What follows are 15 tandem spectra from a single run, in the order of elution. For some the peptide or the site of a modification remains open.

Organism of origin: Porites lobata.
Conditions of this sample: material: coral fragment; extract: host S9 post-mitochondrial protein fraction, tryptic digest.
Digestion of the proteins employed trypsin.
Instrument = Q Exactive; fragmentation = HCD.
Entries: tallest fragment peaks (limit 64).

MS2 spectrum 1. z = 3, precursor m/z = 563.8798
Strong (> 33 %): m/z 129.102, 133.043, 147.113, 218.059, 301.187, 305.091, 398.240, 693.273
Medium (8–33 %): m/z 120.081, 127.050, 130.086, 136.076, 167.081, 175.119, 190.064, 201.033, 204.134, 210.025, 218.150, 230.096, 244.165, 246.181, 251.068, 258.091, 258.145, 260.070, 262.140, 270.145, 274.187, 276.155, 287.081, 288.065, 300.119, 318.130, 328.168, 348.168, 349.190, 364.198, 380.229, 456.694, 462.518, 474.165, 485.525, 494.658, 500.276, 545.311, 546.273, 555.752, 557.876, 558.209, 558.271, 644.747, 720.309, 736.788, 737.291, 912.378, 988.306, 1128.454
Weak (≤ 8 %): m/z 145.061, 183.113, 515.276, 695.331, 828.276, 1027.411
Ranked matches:
* C(+57.02)GSPC(+57.02)TDGC(+57.02)HC(+57.02)PPGK: 99%
Annotated peaks: 398.240 -> y4, 305.091 -> b3, 693.273 -> y12^2, 129.102 -> y1-H2O, 218.059 -> b2, 147.113 -> y1, 133.043 -> a1, 301.187 -> y3, 462.518 -> y12^3, 644.747 -> y11^2, 127.050 -> int. GS-H2O, 258.091 -> int. PC(+57.02), 130.086 -> y1-NH3, 558.271 -> y5, 456.694 -> y8^2, 204.134 -> y2, 1128.454 -> y10, 348.168 -> y6^2, 474.165 -> int. PC(+57.02)TD, 230.096 -> int. PC(+57.02)-CO, 912.378 -> y8, 190.064 -> a2, 737.291 -> y13^2 M+1, 558.209 -> precursor-NH3^3, 557.876 -> precursor-H2O^3, 736.788 -> y13^2, 287.081 -> b3-H2O, 380.229 -> y4-H2O, 695.331 -> y6, 1027.411 -> y9, 145.061 -> int. GS

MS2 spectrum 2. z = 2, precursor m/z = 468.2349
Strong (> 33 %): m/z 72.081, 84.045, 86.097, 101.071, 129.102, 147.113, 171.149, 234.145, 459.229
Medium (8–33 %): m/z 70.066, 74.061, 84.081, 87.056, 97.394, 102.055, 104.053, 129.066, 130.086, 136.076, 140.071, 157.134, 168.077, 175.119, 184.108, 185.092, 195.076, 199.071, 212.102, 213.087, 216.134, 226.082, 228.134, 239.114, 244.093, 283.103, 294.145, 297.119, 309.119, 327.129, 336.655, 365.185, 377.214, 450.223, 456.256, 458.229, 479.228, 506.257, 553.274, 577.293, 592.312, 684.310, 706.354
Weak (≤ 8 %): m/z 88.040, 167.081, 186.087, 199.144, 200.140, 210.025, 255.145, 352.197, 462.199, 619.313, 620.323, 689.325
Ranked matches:
* QVQTNAM(+15.99)K: 80%
Annotated peaks: 459.229 -> precursor-H2O^2, 84.045 -> immonium Q-NH3, 129.102 -> y1-H2O, 72.081 -> immonium V, 147.113 -> y1, 101.071 -> a1, 479.228 -> y4, 84.081 -> immonium K-NH3, 104.053 -> immonium M, 365.185 -> y3, 130.086 -> y1-NH3, 87.056 -> immonium N, 553.274 -> b5-H2O, 228.134 -> b2, 74.061 -> immonium T, 294.145 -> y2, 200.140 -> a2, 462.199 -> y4-NH3

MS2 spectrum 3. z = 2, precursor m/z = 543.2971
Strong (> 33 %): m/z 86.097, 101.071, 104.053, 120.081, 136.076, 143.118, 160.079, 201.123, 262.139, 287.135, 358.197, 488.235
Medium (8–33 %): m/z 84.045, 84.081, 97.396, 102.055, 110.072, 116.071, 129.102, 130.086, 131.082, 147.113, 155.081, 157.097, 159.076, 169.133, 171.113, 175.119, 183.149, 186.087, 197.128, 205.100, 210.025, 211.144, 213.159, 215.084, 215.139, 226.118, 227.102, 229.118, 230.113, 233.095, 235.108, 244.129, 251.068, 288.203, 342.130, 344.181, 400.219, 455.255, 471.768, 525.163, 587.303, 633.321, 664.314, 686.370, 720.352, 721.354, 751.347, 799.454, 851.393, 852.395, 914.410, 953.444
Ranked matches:
* TGQLVVPEDK: 99%
Annotated peaks: 488.235 -> y4, 86.097 -> immonium L/I, 101.071 -> immonium Q, 287.135 -> b3, 262.139 -> y2, 84.045 -> immonium E-H2O, 147.113 -> y1, 129.102 -> y1-H2O, 159.076 -> b2, 587.303 -> y5, 686.370 -> y6, 799.454 -> y7, 84.081 -> immonium K-NH3, 102.055 -> immonium E, 130.086 -> y1-NH3, 455.255 -> y8-H2O^2, 342.130 -> int. PED, 131.082 -> a2, 244.129 -> y2-H2O, 400.219 -> b4

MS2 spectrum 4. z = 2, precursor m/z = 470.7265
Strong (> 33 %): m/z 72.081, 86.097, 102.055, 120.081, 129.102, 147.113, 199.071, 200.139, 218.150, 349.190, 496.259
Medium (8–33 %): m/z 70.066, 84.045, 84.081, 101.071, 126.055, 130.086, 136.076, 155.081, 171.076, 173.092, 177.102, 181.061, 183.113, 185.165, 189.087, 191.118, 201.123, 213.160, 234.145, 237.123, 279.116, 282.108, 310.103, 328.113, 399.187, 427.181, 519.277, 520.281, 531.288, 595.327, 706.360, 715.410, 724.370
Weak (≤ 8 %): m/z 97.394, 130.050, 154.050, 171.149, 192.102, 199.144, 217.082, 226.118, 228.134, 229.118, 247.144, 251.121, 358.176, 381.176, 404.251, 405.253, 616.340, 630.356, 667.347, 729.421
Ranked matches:
* ESEVFMAK: 99%
Annotated peaks: 72.081 -> immonium V, 102.055 -> a1, 496.259 -> y4, 218.150 -> y2, 120.081 -> immonium F, 147.113 -> y1, 349.190 -> y3, 199.071 -> b2-H2O, 200.139 -> y2-H2O, 129.102 -> y1-H2O, 84.045 -> immonium E-H2O, 595.327 -> y5, 130.086 -> y1-NH3, 328.113 -> b3-H2O, 84.081 -> immonium K-NH3, 189.087 -> a2, 279.116 -> int. FM, 427.181 -> b4-H2O, 724.370 -> y6, 201.123 -> y2-NH3, 706.360 -> y6-H2O, 217.082 -> b2, 251.121 -> int. FM-CO, 247.144 -> int. VF, 229.118 -> int. EV

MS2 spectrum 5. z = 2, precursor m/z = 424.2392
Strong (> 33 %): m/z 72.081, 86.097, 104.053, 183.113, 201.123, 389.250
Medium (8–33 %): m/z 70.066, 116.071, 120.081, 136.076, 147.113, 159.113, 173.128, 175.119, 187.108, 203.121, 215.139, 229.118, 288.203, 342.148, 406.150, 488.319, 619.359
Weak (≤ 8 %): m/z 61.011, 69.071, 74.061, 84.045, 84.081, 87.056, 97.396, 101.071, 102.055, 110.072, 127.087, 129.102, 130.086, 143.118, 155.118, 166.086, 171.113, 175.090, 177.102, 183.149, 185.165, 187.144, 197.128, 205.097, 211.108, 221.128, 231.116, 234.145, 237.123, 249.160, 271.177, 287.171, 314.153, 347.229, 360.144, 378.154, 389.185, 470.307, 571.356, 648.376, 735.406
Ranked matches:
* EVMVTIR: 80%
Annotated peaks: 86.097 -> immonium L/I, 104.053 -> immonium M, 72.081 -> immonium V, 389.250 -> y3, 201.123 -> a2, 488.319 -> y4, 619.359 -> y5, 175.119 -> y1, 203.121 -> int. VM-CO, 229.118 -> b2, 342.148 -> b3-H2O, 215.139 -> int. TI, 288.203 -> y2, 102.055 -> a1, 84.045 -> immonium E-H2O, 211.108 -> b2-H2O, 231.116 -> int. VM, 197.128 -> int. TI-H2O, 187.144 -> int. TI-CO, 74.061 -> immonium T, 470.307 -> y4-H2O, 271.177 -> y2-NH3

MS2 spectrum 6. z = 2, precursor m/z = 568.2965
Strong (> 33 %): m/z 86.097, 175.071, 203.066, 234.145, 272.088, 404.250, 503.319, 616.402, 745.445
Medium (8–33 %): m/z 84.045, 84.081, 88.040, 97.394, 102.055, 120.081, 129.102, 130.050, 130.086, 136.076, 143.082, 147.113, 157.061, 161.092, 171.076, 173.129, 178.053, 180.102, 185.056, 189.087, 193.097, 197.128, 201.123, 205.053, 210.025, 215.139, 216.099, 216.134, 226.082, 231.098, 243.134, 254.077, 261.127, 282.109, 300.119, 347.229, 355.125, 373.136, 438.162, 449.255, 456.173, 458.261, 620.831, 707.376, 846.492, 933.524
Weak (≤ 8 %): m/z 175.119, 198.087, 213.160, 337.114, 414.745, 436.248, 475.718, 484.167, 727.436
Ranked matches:
* DSSTELVGISK: 99%
Annotated peaks: 175.071 -> a2, 234.145 -> y2, 404.250 -> y4, 86.097 -> immonium L/I, 616.402 -> y6, 203.066 -> b2, 503.319 -> y5, 745.445 -> y7, 272.088 -> b3-H2O, 129.102 -> y1-H2O, 846.492 -> y8, 147.113 -> y1, 933.524 -> y9, 185.056 -> b2-H2O, 84.081 -> immonium K-NH3, 458.261 -> y9-H2O^2, 171.076 -> int. ST-H2O, 88.040 -> a1, 373.136 -> b4-H2O, 102.055 -> immonium E, 201.123 -> int. IS, 189.087 -> int. ST, 84.045 -> immonium E-H2O, 130.086 -> y1-NH3, 216.134 -> y2-H2O, 231.098 -> int. TE, 173.129 -> int. IS-CO, 347.229 -> y3, 215.139 -> int. EL-CO, 161.092 -> int. ST-CO, 243.134 -> int. EL, 414.745 -> y8-H2O^2, 727.436 -> y7-H2O, 213.160 -> int. LV

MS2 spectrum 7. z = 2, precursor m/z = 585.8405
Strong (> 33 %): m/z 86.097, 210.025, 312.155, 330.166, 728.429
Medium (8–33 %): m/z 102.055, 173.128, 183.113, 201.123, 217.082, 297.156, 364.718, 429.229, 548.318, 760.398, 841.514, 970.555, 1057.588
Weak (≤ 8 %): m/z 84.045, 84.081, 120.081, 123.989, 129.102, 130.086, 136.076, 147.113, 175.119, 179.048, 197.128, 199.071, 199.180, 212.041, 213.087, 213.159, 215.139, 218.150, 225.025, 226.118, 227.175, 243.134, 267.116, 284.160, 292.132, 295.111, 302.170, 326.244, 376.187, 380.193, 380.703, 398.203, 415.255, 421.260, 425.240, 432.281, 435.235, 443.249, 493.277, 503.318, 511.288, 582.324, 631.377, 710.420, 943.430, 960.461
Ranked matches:
* ISELPQATIAK: 99%
Annotated peaks: 86.097 -> immonium L/I, 728.429 -> y7, 312.155 -> b3-H2O, 330.166 -> b3, 201.123 -> b2, 183.113 -> b2-H2O, 364.718 -> y7^2, 173.128 -> a2, 1057.588 -> y10, 102.055 -> immonium E, 217.082 -> int. SE, 841.514 -> y8, 970.555 -> y9, 297.156 -> int. PQA, 129.102 -> y1-H2O, 199.071 -> int. SE-H2O, 215.139 -> int. TI, 398.203 -> int. PQAT, 243.134 -> int. EL, 147.113 -> y1, 226.118 -> int. PQ, 511.288 -> int. PQATI, 503.318 -> y5, 218.150 -> y2, 432.281 -> y4, 415.255 -> y4-NH3, 443.249 -> b4, 197.128 -> int. TI-H2O, 84.081 -> immonium K-NH3, 582.324 -> int. PQATIA, 130.086 -> y1-NH3, 421.260 -> y8^2, 425.240 -> b4-H2O, 84.045 -> immonium E-H2O, 631.377 -> y6, 302.170 -> a3, 710.420 -> y7-H2O

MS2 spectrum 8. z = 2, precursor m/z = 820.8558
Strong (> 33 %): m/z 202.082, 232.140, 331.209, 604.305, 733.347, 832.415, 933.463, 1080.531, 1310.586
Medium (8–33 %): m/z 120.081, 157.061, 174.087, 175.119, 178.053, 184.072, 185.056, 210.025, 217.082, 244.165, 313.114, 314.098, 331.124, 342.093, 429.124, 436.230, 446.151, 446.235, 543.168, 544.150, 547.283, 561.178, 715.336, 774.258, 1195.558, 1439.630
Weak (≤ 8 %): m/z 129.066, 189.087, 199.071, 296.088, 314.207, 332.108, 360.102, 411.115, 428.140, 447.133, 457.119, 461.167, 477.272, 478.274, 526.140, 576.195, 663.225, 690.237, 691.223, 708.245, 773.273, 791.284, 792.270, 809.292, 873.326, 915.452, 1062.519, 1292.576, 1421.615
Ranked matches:
* NSEDDFTVEGTDVGR: 99%
Annotated peaks: 933.463 -> y9, 733.347 -> y7, 604.305 -> y6, 832.415 -> y8, 331.209 -> y3, 202.082 -> b2, 1310.586 -> y12, 1080.531 -> y10, 232.140 -> y2, 1195.558 -> y11, 174.087 -> a2, 331.124 -> b3, 446.235 -> y4, 715.336 -> y7-H2O, 313.114 -> b3-H2O, 120.081 -> immonium F, 561.178 -> b5, 314.098 -> b3-NH3, 1439.630 -> y13, 446.151 -> b4, 429.124 -> b4-NH3, 175.119 -> y1, 184.072 -> b2-H2O, 185.056 -> b2-NH3, 342.093 -> int. EDD-H2O, 547.283 -> y5, 217.082 -> int. SE, 543.168 -> b5-H2O, 544.150 -> b5-NH3, 332.108 -> int. SED, 447.133 -> int. SEDD, 690.237 -> b6-H2O, 360.102 -> int. EDD, 791.284 -> b7-H2O, 915.452 -> y9-H2O, 708.245 -> b6, 792.270 -> b7-NH3, 1062.519 -> y10-H2O, 691.223 -> b6-NH3, 809.292 -> b7, 1421.615 -> y13-H2O, 1292.576 -> y12-H2O, 189.087 -> int. SE-CO, 199.071 -> int. SE-H2O, 428.140 -> b4-H2O

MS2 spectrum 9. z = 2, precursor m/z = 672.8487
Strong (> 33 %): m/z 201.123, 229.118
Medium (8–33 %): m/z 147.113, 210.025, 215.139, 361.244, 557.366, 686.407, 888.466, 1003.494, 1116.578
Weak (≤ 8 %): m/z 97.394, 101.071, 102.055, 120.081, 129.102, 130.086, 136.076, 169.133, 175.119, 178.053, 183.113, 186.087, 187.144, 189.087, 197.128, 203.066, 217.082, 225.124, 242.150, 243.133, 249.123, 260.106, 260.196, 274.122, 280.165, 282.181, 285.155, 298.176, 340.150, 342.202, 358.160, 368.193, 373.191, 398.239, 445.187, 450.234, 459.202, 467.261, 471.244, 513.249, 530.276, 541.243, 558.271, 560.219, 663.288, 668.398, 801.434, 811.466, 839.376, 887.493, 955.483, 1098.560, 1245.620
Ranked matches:
* VELDSDEPVTIK: 99%
Annotated peaks: 229.118 -> b2, 201.123 -> a2, 1116.578 -> y10, 1003.494 -> y9, 888.466 -> y8, 557.366 -> y5, 361.244 -> y3, 147.113 -> y1, 686.407 -> y6, 215.139 -> int. TI, 801.434 -> y7, 102.055 -> immonium E, 358.160 -> int. ELD, 129.102 -> y1-H2O, 260.196 -> y2, 197.128 -> int. PV, 225.124 -> int. EL-H2O, 130.086 -> y1-NH3, 340.150 -> int. ELD-H2O, 668.398 -> y6-H2O, 342.202 -> b3, 243.133 -> int. EL, 1245.620 -> y11, 280.165 -> int. PVT-H2O, 1098.560 -> y10-H2O, 298.176 -> int. PVT, 187.144 -> int. TI-CO, 169.133 -> int. PV-CO, 203.066 -> int. DS

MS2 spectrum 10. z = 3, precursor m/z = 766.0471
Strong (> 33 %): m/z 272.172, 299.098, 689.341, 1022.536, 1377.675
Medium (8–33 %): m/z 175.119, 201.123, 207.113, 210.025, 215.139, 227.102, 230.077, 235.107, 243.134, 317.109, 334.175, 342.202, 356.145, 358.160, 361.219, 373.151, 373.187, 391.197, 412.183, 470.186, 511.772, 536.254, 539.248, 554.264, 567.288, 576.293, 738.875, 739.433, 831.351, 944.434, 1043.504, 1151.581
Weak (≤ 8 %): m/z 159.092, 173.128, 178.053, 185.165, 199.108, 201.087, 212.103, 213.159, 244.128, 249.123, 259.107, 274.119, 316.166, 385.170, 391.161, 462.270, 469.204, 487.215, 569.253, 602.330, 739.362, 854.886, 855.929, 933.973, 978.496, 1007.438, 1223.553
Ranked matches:
* DNSLGVSFVPEEPGEHQISVR: 99%
Annotated peaks: 689.341 -> y12^2, 1377.675 -> y12, 1022.536 -> y9, 299.098 -> b3-H2O, 356.145 -> int. PEE, 511.772 -> y9^2, 230.077 -> b2, 317.109 -> b3, 235.107 -> int. SF, 227.102 -> int. PE, 738.875 -> y13^2, 567.288 -> y10-H2O^2, 175.119 -> y1, 207.113 -> int. SF-CO, 334.175 -> int. VSF, 470.186 -> b5-NH3, 391.197 -> int. GVSF, 201.123 -> int. SL, 361.219 -> y3, 412.183 -> b4-H2O, 576.293 -> y10^2, 1151.581 -> y10, 855.929 -> y15^2, 173.128 -> int. SL-CO, 316.166 -> int. VSF-H2O, 199.108 -> int. PE-CO, 487.215 -> b5, 933.973 -> y17^2, 244.128 -> int. GVS, 569.253 -> b6-NH3, 469.204 -> b5-H2O

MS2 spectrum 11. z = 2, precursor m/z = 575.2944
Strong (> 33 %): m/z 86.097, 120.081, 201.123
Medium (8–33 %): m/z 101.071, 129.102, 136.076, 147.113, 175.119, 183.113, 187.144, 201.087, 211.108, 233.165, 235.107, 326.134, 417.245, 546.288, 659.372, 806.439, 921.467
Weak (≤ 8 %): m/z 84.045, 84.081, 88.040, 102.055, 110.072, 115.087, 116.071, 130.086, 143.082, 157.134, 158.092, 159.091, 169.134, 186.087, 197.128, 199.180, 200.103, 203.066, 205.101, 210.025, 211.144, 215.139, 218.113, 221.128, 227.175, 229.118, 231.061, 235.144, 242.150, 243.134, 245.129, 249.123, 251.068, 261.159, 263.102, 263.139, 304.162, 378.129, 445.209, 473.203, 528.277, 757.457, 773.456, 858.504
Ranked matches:
* EVDFIELER: 99%
Annotated peaks: 120.081 -> immonium F, 86.097 -> immonium L/I, 201.123 -> a2, 546.288 -> y4, 659.372 -> y5, 921.467 -> y7, 175.119 -> y1, 417.245 -> y3, 211.108 -> b2-H2O, 326.134 -> b3-H2O, 235.107 -> int. DF-CO, 233.165 -> int. FI-CO, 806.439 -> y6, 84.045 -> immonium E-H2O, 215.139 -> int. IE-CO, 102.055 -> a1, 261.159 -> int. FI, 158.092 -> y1-NH3, 88.040 -> immonium D, 229.118 -> b2, 263.102 -> int. DF, 243.134 -> int. IE, 304.162 -> y2, 473.203 -> b4-H2O, 528.277 -> y4-H2O

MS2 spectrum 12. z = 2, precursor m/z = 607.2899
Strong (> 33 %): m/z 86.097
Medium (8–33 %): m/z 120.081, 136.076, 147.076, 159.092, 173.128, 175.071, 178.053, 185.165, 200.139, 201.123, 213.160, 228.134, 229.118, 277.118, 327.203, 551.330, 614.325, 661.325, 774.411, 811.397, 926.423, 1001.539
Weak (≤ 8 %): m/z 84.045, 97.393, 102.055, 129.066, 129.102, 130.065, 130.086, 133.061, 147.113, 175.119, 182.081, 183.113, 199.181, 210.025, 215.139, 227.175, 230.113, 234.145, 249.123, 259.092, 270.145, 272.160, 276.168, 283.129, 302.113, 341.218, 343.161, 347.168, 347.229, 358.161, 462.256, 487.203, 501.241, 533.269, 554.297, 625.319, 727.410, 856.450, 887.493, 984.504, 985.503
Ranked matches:
* SSIDWYDLSK: 99%
Annotated peaks: 86.097 -> immonium L/I, 926.423 -> y7, 136.076 -> immonium Y, 159.092 -> immonium W, 175.071 -> b2, 147.076 -> a2, 811.397 -> y6, 129.102 -> y1-H2O, 147.113 -> y1, 625.319 -> y5, 270.145 -> b3-H2O, 234.145 -> y2, 462.256 -> y4, 347.229 -> y3, 130.086 -> y1-NH3

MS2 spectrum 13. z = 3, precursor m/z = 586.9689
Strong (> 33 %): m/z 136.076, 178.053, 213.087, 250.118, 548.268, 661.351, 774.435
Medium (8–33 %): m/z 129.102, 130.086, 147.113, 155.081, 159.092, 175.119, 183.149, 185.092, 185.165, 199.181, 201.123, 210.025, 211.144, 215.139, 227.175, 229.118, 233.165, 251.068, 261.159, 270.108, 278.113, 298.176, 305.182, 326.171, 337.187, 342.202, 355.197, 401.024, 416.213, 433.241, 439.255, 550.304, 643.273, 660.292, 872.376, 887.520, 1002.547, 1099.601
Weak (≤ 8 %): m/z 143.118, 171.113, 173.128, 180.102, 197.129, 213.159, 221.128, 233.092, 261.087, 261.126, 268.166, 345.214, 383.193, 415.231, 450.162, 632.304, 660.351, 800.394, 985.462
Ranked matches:
* NYDGPIPDILIDQGTK: 99%
Annotated peaks: 661.351 -> y6, 213.087 -> int. PD, 774.435 -> y7, 548.268 -> y5, 136.076 -> immonium Y, 250.118 -> a2, 433.241 -> y4, 199.181 -> int. IL-CO, 183.149 -> int. PI-CO, 326.171 -> int. IPD, 201.123 -> int. DI-CO, 1099.601 -> y10, 147.113 -> y1, 416.213 -> y4-NH3, 887.520 -> y8, 278.113 -> b2, 660.292 -> b6, 129.102 -> y1-H2O, 1002.547 -> y9, 305.182 -> y3, 130.086 -> y1-NH3, 229.118 -> int. DI, 227.175 -> int. IL, 270.108 -> int. DGP, 185.092 -> int. PD-CO, 643.273 -> b6-NH3, 211.144 -> int. PI, 550.304 -> y10^2, 342.202 -> int. DIL, 155.081 -> int. GP, 872.376 -> b8, 439.255 -> int. IPDI, 450.162 -> b4, 415.231 -> y4-H2O, 268.166 -> int. GPI, 985.462 -> b9, 632.304 -> a6, 261.087 -> b2-NH3, 383.193 -> int. DGPI

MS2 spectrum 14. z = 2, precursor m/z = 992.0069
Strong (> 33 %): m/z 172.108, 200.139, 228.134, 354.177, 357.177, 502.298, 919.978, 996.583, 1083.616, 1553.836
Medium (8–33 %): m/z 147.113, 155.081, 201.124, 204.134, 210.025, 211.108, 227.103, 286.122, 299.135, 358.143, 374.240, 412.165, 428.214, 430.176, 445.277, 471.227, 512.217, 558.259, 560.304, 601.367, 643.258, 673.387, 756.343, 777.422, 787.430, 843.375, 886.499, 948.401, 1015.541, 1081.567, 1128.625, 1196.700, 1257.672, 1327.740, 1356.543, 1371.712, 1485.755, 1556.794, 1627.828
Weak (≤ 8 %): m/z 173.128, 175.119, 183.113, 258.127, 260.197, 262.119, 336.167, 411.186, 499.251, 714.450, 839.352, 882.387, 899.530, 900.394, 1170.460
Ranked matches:
* GSPGMPEMLSPGGALVGAGLGK: 99%
Annotated peaks: 996.583 -> y12, 1553.836 -> y17, 1083.616 -> y13, 228.134 -> int. VGA, 919.978 -> y20^2, 502.298 -> y6, 777.422 -> y17^2, 430.176 -> b5, 358.143 -> int. MPE, 227.103 -> int. PE, 155.081 -> int. PG, 1196.700 -> y14, 412.165 -> b5-H2O, 299.135 -> b4, 445.277 -> y5, 204.134 -> y2, 374.240 -> y4, 286.122 -> int. PGM, 558.259 -> int. PEMLS, 471.227 -> int. PEML, 1327.740 -> y15, 601.367 -> y7, 147.113 -> y1, 512.217 -> int. PGMPE, 643.258 -> int. PGMPEM, 201.124 -> int. LS, 714.450 -> y8, 899.530 -> y11, 900.394 -> b9, 183.113 -> int. LS-H2O, 882.387 -> b9-H2O, 173.128 -> int. LS-CO

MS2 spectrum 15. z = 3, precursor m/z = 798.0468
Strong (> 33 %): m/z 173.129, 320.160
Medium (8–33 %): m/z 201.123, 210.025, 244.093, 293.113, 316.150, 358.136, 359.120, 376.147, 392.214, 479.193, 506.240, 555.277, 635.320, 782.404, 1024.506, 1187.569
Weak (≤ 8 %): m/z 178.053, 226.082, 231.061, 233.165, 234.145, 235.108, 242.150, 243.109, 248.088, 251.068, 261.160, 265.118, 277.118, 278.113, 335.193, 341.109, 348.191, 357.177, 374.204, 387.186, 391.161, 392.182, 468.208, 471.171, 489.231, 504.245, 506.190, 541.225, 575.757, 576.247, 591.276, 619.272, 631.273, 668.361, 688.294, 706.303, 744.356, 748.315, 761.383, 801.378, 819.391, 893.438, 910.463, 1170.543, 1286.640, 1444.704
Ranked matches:
* SIDAGDFIESAVYNQNLYGTSK: 99%
Annotated peaks: 173.129 -> a2, 1187.569 -> y10, 201.123 -> b2, 1024.506 -> y9, 555.277 -> y5, 392.214 -> y4, 316.150 -> b3, 782.404 -> y7, 359.120 -> int. DAGD, 244.093 -> int. DAG, 234.145 -> y2, 910.463 -> y8, 1286.640 -> y11, 668.361 -> y6, 688.294 -> b7-H2O, 357.177 -> int. IDAG, 541.225 -> b6-H2O, 1170.543 -> y10-NH3, 1444.704 -> y13, 261.160 -> int. FI, 706.303 -> b7, 335.193 -> y3, 893.438 -> y8-NH3, 233.165 -> int. FI-CO, 504.245 -> y9-NH3^2, 278.113 -> int. YN, 374.204 -> y4-H2O, 801.378 -> b8-H2O, 387.186 -> b4, 391.161 -> int. AGDF, 243.109 -> int. NQ, 819.391 -> b8